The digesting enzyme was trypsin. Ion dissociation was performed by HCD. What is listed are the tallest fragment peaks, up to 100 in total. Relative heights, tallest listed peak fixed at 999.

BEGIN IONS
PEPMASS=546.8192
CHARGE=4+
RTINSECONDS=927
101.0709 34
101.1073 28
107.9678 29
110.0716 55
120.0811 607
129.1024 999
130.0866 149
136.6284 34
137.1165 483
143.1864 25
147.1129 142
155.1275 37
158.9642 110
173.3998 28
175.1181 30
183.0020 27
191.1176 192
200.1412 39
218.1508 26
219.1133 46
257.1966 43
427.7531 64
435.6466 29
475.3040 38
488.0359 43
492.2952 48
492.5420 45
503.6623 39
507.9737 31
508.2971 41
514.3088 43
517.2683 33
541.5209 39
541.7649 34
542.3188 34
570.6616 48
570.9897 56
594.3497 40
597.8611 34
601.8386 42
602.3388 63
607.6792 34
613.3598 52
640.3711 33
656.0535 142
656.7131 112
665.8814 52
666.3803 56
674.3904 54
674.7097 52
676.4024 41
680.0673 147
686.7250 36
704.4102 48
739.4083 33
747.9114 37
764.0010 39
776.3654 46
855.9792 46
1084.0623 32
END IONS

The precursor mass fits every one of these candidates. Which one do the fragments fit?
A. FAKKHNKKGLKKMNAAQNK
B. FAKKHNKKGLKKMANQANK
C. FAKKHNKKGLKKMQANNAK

Result: C, FAKKHNKKGLKKMQANNAK. Tally of matched b and y ions: 11 for A, 11 for B and 13 for C.

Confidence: 0.99
Ion assignments: Q immonium (101.0709), K immonium (101.1073), H immonium (110.0716), F immonium (120.0811), y(1)-H2O (129.1024), y(1)-NH3 (130.0866), y(1) (147.1129), a(2) (191.1176), y(2)-H2O (200.1412), y(2) (218.1508), b(2) (219.1133), b(7)²⁺ (427.7531), b(4) (475.3040), y(17)⁴⁺ (492.2952), y(17)⁴⁺ 13C (492.5420), KKHN internal (508.2971), y(5) (517.2683), precursor-H2O⁴⁺ (542.3188), y(15)³⁺ (570.6616), b(5)-H2O (594.3497), y(11)²⁺ (601.8386), y(16)³⁺ (613.3598), y(17)³⁺ (656.0535), y(12)²⁺ (665.8814), y(12)²⁺ 13C (666.3803), b(18)³⁺ (680.0673), y(7) (776.3654)